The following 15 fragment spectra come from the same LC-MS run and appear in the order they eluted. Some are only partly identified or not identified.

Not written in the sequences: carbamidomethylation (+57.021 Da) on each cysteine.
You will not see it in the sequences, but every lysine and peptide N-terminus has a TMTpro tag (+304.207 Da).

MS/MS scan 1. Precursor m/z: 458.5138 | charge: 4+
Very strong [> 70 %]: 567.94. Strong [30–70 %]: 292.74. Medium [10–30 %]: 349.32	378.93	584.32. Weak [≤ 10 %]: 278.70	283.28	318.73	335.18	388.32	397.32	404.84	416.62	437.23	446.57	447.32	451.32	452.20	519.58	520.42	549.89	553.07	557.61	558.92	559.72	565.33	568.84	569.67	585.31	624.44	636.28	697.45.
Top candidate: AAHIPEN(deam)AKDR
Assignment confidence: 95%
Other contenders: nothing close
Mods: deamidation on N7
Annotation: 397.32: y4^2; 567.94: y7^2; 378.93: y7^3; 624.44: y8^2; 447.32: b2; 584.32: b3; 292.74: b3^2; 697.45: b4; 349.32: b4^2; 585.31: b3 isotope

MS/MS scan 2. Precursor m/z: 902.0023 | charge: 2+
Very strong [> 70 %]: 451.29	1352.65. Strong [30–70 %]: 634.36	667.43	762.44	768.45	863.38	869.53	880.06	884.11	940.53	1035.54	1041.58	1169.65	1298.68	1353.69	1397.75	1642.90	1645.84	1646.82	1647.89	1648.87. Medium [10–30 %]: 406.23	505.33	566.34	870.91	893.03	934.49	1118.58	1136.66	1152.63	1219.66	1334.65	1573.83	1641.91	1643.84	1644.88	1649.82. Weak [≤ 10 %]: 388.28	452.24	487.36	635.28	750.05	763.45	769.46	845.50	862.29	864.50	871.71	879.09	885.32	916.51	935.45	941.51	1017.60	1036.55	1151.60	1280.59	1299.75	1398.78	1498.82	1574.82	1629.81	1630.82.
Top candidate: TVEQTATTTN(deam)K
Assignment confidence: 99%
Other contenders: nothing close
Mods: deamidation on N10
Annotation: 451.29: y1; 566.34: y2; 667.43: y3; 768.45: y4; 869.53: y5; 940.53: y6; 1041.58: y7; 1169.65: y8; 1298.68: y9; 1397.75: y10; 406.23: b1; 505.33: b2; 634.36: b3; 762.44: b4; 863.38: b5; 934.49: b6; 1035.54: b7; 1136.66: b8; 1352.65: b10; 1151.60: y8-H2O; 1152.63: y8-NH3; 1280.59: y9-H2O; 487.36: b2-H2O; 845.50: b5-H2O; 916.51: b6-H2O; 1017.60: b7-H2O; 1118.58: b8-H2O; 1219.66: b9-H2O; 1334.65: b10-H2O; 893.03: precursor-H2O^2; 452.24: y1 isotope; 635.28: b3 isotope; 763.45: b4 isotope; 769.46: y4 isotope; 864.50: b5 isotope; 935.45: b6 isotope; 941.51: y6 isotope; 1036.55: b7 isotope; 1299.75: y9 isotope; 1353.69: b10 isotope; 1398.78: y10 isotope

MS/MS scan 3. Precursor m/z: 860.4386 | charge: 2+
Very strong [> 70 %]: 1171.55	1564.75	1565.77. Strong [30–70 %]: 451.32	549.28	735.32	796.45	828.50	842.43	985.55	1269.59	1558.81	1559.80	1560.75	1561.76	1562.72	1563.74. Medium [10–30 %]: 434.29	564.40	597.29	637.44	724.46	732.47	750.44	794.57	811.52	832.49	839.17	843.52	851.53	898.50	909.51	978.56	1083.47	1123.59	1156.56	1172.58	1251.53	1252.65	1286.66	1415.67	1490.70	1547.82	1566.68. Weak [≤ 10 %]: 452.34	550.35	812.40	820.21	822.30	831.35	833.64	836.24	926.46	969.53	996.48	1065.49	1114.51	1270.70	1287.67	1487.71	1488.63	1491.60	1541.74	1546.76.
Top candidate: EN(deam)GESSSSWK
Assignment confidence: 99%
Other contenders: nothing close
Mods: deamidation on N2
Annotation: 451.32: y1; 637.44: y2; 724.46: y3; 811.52: y4; 898.50: y5; 985.55: y6; 1114.51: y7; 1171.55: y8; 1286.66: y9; 434.29: b1; 549.28: b2; 735.32: b4; 822.30: b5; 909.51: b6; 996.48: b7; 1083.47: b8; 1269.59: b9; 1065.49: b8-H2O; 1251.53: b9-H2O; 1252.65: b9-NH3; 851.53: precursor-H2O^2; 452.34: y1 isotope; 550.35: b2 isotope; 812.40: y4 isotope; 1172.58: y8 isotope; 1270.70: b9 isotope; 1287.67: y9 isotope

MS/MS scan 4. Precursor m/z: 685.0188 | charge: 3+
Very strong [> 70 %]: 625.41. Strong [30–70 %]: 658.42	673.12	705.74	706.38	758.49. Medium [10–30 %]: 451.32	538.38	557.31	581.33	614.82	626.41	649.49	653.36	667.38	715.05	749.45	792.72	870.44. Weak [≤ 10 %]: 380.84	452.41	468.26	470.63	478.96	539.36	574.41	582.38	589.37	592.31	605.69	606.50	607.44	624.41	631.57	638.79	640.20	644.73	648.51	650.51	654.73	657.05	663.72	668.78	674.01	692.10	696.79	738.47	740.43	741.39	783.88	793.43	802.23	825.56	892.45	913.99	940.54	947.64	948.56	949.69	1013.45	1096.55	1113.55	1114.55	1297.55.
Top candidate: YICEN(deam)QDSISSK
Assignment confidence: 65%
Other contenders: YICENQ(deam)DSISSK (35%)
Annotation under the best match: 451.32: y1; 538.38: y2; 625.41: y3; 738.47: y4; 825.56: y5; 940.54: y6; 592.31: y8^2; 657.05: y9^2; 468.26: b1; 581.33: b2; 741.39: b3; 870.44: b4; 1113.55: b6; 557.31: b6^2; 614.82: b7^2; 658.42: b8^2; 715.05: b9^2; 758.49: b10^2; 607.44: y3-H2O; 1096.55: b6-NH3; 1297.55: b8-H2O; 649.49: b8-H2O^2; 705.74: b9-H2O^2; 749.45: b10-H2O^2; 452.41: y1 isotope; 539.36: y2 isotope; 582.38: b2 isotope; 626.41: y3 isotope; 1114.55: b6 isotope

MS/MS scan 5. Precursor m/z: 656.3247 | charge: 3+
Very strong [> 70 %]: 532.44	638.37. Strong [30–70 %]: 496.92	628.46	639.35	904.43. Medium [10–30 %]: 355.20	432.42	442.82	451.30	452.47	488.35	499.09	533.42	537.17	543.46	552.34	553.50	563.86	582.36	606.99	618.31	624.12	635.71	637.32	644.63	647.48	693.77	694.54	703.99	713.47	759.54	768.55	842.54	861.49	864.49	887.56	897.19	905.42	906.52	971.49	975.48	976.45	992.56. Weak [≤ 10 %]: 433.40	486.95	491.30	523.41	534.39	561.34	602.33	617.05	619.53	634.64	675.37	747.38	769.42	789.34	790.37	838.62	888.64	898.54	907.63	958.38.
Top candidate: SVFPEQAN(deam)NNEWAR
Assignment confidence: 40%
Other contenders: SVFPEQANN(deam)NEWAR (35%); SVFPEQANNN(deam)EWAR (10%)
Annotation under the best match: 432.42: y3; 561.34: y4; 675.37: y5; 789.34: y6; 904.43: y7; 975.48: y8; 488.35: y8^2; 552.34: y9^2; 617.05: y10^2; 491.30: b2; 638.37: b3; 864.49: b5; 992.56: b6; 496.92: b6^2; 532.44: b7^2; 703.99: b10^2; 768.55: b11^2; 861.49: b12^2; 897.19: b13^2; 639.35: b3 isotope; 905.42: y7 isotope; 976.45: y8 isotope

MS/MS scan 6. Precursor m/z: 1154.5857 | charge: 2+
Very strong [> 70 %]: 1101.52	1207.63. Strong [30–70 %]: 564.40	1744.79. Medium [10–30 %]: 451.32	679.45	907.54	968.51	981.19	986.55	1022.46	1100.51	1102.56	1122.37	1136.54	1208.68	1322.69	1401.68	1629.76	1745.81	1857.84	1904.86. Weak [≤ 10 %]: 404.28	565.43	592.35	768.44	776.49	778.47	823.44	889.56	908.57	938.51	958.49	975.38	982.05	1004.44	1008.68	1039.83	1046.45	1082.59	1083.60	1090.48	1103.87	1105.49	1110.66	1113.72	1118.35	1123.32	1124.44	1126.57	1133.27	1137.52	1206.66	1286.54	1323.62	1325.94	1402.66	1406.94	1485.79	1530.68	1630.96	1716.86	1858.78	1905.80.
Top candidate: VGMGSSYN(deam)GQDEVDIK
Assignment confidence: 95%
Other contenders: nothing close
Mods: deamidation on N8
Annotation: 451.32: y1; 679.45: y3; 778.47: y4; 907.54: y5; 1022.46: y6; 1207.63: y8; 1322.69: y9; 1485.79: y10; 1716.86: y13; 1904.86: y15; 404.28: b1; 592.35: b3; 823.44: b6; 986.55: b7; 1101.52: b8; 1286.54: b10; 1401.68: b11; 1530.68: b12; 1629.76: b13; 1744.79: b14; 1857.84: b15; 889.56: y5-H2O; 968.51: b7-H2O; 958.49: a7; 564.40: y2 or a3; 908.57: y5 isotope; 1102.56: b8 isotope; 1208.68: y8 isotope; 1323.62: y9 isotope; 1402.66: b11 isotope; 1630.96: b13 isotope; 1745.81: b14 isotope; 1858.78: b15 isotope; 1905.80: y15 isotope

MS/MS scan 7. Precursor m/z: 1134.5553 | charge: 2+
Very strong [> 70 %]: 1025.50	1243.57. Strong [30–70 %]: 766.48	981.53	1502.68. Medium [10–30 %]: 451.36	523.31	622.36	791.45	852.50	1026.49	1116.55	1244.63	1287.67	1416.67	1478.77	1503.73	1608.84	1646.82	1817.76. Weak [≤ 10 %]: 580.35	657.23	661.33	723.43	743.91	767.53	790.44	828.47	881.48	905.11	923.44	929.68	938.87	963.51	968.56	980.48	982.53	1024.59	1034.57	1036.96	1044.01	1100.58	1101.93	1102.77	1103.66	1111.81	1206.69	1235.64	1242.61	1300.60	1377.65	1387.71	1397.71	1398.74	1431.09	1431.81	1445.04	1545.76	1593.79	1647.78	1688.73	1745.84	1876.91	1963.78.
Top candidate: SMVTEEFN(deam)GSDWEK
Assignment confidence: 98%
Other contenders: nothing close
Mods: deamidation on N8
Annotation: 451.36: y1; 580.35: y2; 766.48: y3; 881.48: y4; 968.56: y5; 1025.50: y6; 1287.67: y8; 1416.67: y9; 1545.76: y10; 1646.82: y11; 1745.84: y12; 1876.91: y13; 938.87: y13^2; 523.31: b2; 622.36: b3; 723.43: b4; 852.50: b5; 981.53: b6; 1243.57: b8; 1300.60: b9; 1387.71: b10; 1502.68: b11; 1688.73: b12; 1817.76: b13; 1398.74: y9-H2O; 963.51: b6-H2O; 1100.58: a7; 767.53: y3 isotope; 982.53: b6 isotope; 1026.49: y6 isotope; 1244.63: b8 isotope; 1503.73: b11 isotope; 1647.78: y11 isotope

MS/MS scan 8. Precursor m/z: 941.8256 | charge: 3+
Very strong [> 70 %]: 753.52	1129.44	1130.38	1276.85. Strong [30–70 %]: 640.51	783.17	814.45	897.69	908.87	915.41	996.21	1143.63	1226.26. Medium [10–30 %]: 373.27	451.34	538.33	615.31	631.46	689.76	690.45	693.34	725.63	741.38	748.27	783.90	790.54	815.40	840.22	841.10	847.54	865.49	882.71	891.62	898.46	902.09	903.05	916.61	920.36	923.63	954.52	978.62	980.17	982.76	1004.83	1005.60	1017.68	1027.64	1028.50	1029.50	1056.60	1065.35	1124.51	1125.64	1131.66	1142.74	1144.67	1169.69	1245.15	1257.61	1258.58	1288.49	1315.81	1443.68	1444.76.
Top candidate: ALLSTPN(deam)GAPEGTTTEISYEITPR
Assignment confidence: 85%
Other contenders: something else (15%)
Mods: deamidation on N7
Annotation: 373.27: y3; 615.31: y5; 865.49: y7; 978.62: y8; 847.54: y15^2; 1017.68: y19^2; 790.54: b5; 923.63: b16^2; 980.17: b17^2; 1169.69: b20^2; 1226.26: b21^2; 1276.85: b22^2

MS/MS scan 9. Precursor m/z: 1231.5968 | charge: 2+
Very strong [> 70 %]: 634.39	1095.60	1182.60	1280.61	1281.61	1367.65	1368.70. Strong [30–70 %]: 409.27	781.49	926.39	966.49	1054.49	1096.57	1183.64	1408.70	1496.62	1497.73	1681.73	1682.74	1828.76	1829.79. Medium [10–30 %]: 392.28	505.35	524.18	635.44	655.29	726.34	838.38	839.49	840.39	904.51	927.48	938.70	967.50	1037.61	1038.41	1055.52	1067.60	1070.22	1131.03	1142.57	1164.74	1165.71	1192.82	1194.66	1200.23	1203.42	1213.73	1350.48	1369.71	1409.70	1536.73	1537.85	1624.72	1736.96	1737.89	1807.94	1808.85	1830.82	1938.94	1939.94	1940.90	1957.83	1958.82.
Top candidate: SIEFGQESPEQSLAMDFSR
Assignment confidence: 99%
Other contenders: nothing close
Mods: only the fixed ones
Termini: one end was not made by the enzyme
Annotation: 409.27: y3; 524.18: y4; 655.29: y5; 726.34: y6; 839.49: y7; 926.39: y8; 1054.49: y9; 1280.61: y11; 1367.65: y12; 1496.62: y13; 1624.72: y14; 1681.73: y15; 1828.76: y16; 1957.83: y17; 392.28: b1; 505.35: b2; 634.39: b3; 781.49: b4; 838.38: b5; 966.49: b6; 1095.60: b7; 1182.60: b8; 1408.70: b10; 1536.73: b11; 1736.96: b13; 1807.94: b14; 1938.94: b15; 1164.74: b8-H2O; 1067.60: a7; 635.44: b3 isotope; 840.39: y7 isotope; 927.48: y8 isotope; 967.50: b6 isotope; 1055.52: y9 isotope; 1096.57: b7 isotope; 1165.71: b8-H2O isotope; 1281.61: y11 isotope; 1368.70: y12 isotope; 1409.70: b10 isotope; 1497.73: y13 isotope; 1537.85: b11 isotope; 1682.74: y15 isotope; 1737.89: b13 isotope; 1808.85: b14 isotope; 1829.79: y16 isotope; 1939.94: b15 isotope; 1958.82: y17 isotope

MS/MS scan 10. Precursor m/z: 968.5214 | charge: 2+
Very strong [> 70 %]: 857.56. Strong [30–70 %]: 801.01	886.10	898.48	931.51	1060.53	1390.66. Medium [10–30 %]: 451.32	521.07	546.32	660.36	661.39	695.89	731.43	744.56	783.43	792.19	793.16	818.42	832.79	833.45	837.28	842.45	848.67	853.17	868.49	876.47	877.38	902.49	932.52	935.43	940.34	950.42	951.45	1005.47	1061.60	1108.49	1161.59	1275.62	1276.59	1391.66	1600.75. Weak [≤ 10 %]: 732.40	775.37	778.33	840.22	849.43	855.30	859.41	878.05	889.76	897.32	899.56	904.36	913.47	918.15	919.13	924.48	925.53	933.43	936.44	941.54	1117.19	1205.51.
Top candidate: QQVASLETNDPILGF
Assignment confidence: 99%
Other contenders: nothing close
Mods: only the fixed ones
Termini: one end was not made by the enzyme
Annotation: 546.32: y5; 661.39: y6; 775.37: y7; 876.47: y8; 1005.47: y9; 1205.51: y11; 1276.59: y12; 660.36: b3; 731.43: b4; 818.42: b5; 931.51: b6; 1060.53: b7; 1161.59: b8; 1275.62: b9; 1390.66: b10; 1600.75: b12; 859.41: y8-NH3; 913.47: b6-H2O; 732.40: b4 isotope; 877.38: y8 isotope; 932.52: b6 isotope; 1061.60: b7 isotope; 1391.66: b10 isotope

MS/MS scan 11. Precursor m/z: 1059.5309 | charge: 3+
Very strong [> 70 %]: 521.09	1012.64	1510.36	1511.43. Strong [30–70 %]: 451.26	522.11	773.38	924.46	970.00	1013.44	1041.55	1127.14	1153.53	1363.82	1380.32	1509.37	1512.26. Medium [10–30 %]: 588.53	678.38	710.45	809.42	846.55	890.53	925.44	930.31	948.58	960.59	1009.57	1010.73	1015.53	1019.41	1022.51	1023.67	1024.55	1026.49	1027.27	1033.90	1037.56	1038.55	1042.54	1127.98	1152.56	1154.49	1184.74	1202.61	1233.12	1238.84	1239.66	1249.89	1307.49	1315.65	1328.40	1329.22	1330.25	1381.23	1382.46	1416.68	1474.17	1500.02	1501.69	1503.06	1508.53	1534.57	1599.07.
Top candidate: LVEYDIDEVVYDEDSPYQNIK, carrying a sodium ion in place of a proton (+21.982 Da) at an undetermined site
Assignment confidence: 90%
Other contenders: nothing close
Annotation: 451.26: y1; 678.38: y3; 1153.53: y7; 710.45: y9^2; 1534.57: y10; 948.58: y13^2; 1127.14: y16^2; 1184.74: y17^2; 1380.32: y20^2; 809.42: b4; 924.46: b5; 1037.56: b6; 1152.56: b7; 1012.64: b14^2; 1249.89: b18^2; 1307.49: b19^2; 1363.82: b20^2; 1009.57: a6; 925.44: b5 isotope; 1154.49: y7 isotope

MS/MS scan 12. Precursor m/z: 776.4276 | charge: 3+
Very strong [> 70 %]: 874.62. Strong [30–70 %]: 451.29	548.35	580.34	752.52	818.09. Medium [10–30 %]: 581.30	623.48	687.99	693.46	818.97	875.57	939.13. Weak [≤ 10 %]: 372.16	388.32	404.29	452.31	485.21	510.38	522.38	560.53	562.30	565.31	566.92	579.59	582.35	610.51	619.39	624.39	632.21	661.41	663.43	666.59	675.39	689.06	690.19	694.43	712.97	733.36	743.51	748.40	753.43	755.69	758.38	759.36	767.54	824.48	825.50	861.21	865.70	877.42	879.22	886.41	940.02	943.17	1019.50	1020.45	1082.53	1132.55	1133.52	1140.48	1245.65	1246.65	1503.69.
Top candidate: VSQN(deam)GDILIEEMIEK
Assignment confidence: 98%
Other contenders: nothing close
Mods: deamidation on N4
Annotation: 451.29: y1; 580.34: y2; 693.46: y3; 824.48: y4; 1082.53: y6; 404.29: b1; 619.39: b3; 1019.50: b7; 510.38: b7^2; 1132.55: b8; 566.92: b8^2; 1245.65: b9; 623.48: b9^2; 687.99: b10^2; 1503.69: b11; 752.52: b11^2; 818.09: b12^2; 874.62: b13^2; 939.13: b14^2; 562.30: y2-H2O; 675.39: y3-H2O; 452.31: y1 isotope; 581.30: y2 isotope; 694.43: y3 isotope; 825.50: y4 isotope; 1020.45: b7 isotope; 1133.52: b8 isotope; 1246.65: b9 isotope

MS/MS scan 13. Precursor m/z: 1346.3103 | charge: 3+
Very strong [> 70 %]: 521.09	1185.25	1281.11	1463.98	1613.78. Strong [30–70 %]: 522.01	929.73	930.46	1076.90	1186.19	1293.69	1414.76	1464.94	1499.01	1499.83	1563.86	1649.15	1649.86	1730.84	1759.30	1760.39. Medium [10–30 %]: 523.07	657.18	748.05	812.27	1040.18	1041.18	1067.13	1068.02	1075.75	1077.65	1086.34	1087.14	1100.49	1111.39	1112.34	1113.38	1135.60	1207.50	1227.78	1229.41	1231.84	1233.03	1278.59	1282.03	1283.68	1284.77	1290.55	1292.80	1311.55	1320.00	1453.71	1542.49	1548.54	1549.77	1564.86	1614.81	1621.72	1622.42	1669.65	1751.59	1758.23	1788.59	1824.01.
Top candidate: ADNKPCLSFSEPEN(deam)AVSEIEVAEVAYDAEED
Assignment confidence: 70%
Other contenders: ADN(deam)KPCLSFSEPENAVSEIEVAEVAYDAEED (10%); something else (20%)
Annotation under the best match: 812.27: y7; 1040.18: y9; 1111.39: y10; 748.05: b8^2; 929.73: b11^2; 1135.60: b15^2; 1185.25: b16^2; 1463.98: b21^2; 1499.01: b22^2; 1563.86: b23^2; 1613.78: b24^2; 1649.15: b25^2; 1730.84: b26^2

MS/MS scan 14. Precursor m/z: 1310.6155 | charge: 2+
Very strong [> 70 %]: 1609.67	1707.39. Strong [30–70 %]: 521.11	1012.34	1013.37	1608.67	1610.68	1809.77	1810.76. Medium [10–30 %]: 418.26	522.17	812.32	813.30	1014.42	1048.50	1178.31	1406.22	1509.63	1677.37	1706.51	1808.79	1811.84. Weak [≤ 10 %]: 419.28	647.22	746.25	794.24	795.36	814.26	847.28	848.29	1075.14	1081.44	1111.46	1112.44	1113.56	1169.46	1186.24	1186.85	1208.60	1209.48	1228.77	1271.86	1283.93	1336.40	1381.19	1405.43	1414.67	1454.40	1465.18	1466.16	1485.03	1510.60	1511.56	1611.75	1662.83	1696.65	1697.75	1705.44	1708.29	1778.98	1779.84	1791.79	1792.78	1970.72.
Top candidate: IPDTGEYQDWVSICQQETF
Assignment confidence: 60%
Other contenders: something else (40%)
Annotation: 812.32: y6; 1012.34: y8; 1111.46: y9; 418.26: b1; 1208.60: b8; 1509.63: b10; 1608.67: b11; 1808.79: b13; 794.24: y6-H2O; 795.36: y6-NH3; 1791.79: b13-NH3; 419.28: b1 isotope; 1510.60: b10 isotope; 1792.78: b13-NH3 isotope

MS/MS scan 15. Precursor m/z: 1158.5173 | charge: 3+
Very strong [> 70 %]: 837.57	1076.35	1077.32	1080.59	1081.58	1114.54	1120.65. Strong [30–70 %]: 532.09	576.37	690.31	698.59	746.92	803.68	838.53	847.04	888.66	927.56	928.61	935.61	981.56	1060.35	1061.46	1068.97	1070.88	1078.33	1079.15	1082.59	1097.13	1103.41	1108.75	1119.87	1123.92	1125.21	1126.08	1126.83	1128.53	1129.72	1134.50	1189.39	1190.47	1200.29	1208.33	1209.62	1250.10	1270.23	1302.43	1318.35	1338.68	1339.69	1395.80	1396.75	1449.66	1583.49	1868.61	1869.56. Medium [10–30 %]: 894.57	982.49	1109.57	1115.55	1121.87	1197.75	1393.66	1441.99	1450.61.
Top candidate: GTLGGFGSVEEGPLSTGSSFILSS(ph)DDDDDDI
Assignment confidence: 20%
Other contenders: GTLGGFGSVEEGPLSTGS(ph)SFILSSDDDDDDI (15%); GTLGGFGSVEEGPLSTGSSFILS(ph)SDDDDDDI (10%); GTLGGFGSVEEGPLS(ph)TGSSFILSSDDDDDDI (10%); something else (45%)
Annotation under the best match: 1076.35: y9; 1189.39: y10; 1302.43: y11; 1449.66: y12; 1868.61: y17; 576.37: b3; 690.31: b5; 837.57: b6; 894.57: b7; 981.56: b8; 1080.59: b9; 1209.62: b10; 1338.68: b11; 1395.80: b12; 847.04: b15^2; 1441.99: b26^2; 888.66: b16-H2O^2; 1126.08: precursor-H3PO4^3; 838.53: b6 isotope; 982.49: b8 isotope; 1077.32: y9 isotope; 1190.47: y10 isotope; 1339.69: b11 isotope; 1396.75: b12 isotope; 1450.61: y12 isotope

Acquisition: organism=Homo sapiens. The study tested whether extending the post-mortem interval from 12 to 18 hours changes transcript and protein abundance in human donor retinas. Paired eyes from 7 donors were used: the right eye retina was preserved at 12 hours and the left eye at 18 hours. Proteins were measured by TMTpro 16-plex quantitative proteomics, with all samples in one multiplex split into high-pH fractions. Conditions of this sample: material: retina (macular punch inferior to fovea); mixed in multiplex: post-mortem interval 12 h and 18 h, 7 donors; fraction: high pH fraction 21% acetonitrile. Protease: trypsin. MS instrument: Orbitrap Eclipse | fragmentation: CID. The fragment scans are low resolution (about ±0.5 m/z).